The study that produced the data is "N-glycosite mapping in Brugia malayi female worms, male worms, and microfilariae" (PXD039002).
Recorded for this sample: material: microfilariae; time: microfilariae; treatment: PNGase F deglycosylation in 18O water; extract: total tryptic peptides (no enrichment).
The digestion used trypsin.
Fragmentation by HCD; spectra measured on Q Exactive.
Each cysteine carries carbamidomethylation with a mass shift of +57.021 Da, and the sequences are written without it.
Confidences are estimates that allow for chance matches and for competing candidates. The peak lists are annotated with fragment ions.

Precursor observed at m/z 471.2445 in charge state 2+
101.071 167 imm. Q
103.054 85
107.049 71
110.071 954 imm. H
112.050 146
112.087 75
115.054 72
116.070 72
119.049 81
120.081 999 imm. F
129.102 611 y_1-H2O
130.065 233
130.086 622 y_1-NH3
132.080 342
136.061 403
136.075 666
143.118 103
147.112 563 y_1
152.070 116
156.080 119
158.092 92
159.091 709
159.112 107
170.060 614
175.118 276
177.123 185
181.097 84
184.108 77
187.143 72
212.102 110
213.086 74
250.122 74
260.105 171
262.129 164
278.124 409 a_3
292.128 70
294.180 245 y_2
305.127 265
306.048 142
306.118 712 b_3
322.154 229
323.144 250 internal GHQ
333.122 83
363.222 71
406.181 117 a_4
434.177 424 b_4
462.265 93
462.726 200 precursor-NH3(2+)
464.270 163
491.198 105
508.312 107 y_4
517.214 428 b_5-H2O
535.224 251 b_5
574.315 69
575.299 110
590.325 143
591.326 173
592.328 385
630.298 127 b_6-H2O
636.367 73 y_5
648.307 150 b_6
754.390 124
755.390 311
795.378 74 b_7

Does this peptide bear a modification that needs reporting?
Yes, the following: cyclisation to pyroglutamate on the N-terminus.

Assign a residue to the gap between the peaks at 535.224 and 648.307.
A difference of 113.083 is observed; it matches leucine or isoleucine (L/I), residue mass 113.084.

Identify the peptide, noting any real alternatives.
(pyro)-QGHQTLFK, 99%

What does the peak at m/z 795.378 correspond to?
That's b_7 at m/z 795.378, in other words the first 7 residues (QGHQTLF), charge 1+.

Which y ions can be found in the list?
y1, y2, y4 and y5.

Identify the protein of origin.
Cathepsin L-like cysteine proteinase (CPL-6, Q6E7B6), residues 253 to 260; number of other genes with the same peptide: 2.

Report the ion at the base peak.
m/z 120.081: imm. F, the immonium ion of phenylalanine.